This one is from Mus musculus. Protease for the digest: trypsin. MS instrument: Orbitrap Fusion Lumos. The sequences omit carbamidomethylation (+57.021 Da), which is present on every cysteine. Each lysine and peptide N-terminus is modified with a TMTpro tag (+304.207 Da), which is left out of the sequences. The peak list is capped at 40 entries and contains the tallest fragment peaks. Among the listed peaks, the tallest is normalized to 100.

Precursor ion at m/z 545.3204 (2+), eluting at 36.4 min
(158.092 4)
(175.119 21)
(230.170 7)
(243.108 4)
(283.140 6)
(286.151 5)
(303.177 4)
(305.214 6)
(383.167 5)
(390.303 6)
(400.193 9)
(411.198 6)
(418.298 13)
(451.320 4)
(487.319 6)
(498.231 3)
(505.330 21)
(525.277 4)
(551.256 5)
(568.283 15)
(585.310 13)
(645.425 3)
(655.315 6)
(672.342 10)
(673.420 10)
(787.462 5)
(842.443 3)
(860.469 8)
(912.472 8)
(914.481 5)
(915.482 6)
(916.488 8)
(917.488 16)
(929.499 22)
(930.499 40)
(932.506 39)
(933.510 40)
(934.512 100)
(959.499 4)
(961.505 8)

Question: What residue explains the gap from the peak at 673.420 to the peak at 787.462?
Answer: Gap: 114.042 | Match: asparagine (N) | Residue mass: 114.043

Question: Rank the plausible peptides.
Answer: LSPANQR 0.99

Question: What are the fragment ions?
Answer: 158.092 (y(1)-NH3) | 175.119 (y(1)) | 283.140 (internal PAN) | 286.151 (y(2)-NH3) | 303.177 (y(2)) | 305.214 (cleaved tag) | 390.303 (a(1)) | 400.193 (y(3)-NH3) | 411.198 (internal PANQ) | 418.298 (b(1)) | 487.319 (b(2)-H2O) | 505.330 (b(2)) | 568.283 (y(5)-NH3) | 585.310 (y(5)) | 645.425 (a(4)) | 655.315 (y(6)-NH3) | 672.342 (y(6)) | 673.420 (b(4)) | 787.462 (b(5))

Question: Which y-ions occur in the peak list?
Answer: y1, y2, y5 and y6.

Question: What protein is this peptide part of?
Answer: Transcription intermediary factor 1-beta (Trim28, Q62318), residues 696 to 702.